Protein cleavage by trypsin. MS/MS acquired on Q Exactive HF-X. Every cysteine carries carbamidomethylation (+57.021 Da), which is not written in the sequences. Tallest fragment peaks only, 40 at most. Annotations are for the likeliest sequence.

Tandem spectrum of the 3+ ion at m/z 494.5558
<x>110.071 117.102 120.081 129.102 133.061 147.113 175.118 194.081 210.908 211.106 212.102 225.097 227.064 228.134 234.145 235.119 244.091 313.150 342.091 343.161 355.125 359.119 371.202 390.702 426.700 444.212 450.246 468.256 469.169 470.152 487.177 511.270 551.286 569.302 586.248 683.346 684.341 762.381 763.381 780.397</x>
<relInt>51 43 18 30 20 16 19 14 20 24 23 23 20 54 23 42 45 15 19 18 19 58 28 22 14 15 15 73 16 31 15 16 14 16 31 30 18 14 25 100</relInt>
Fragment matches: 175.118: y1 +R, 511.270: y4 +HQA, 426.700: y7^2 +PED, 110.071: Imm-H, 120.081: Imm-F
Leading candidate: NFSHGSPEDHQAR, probability 0.50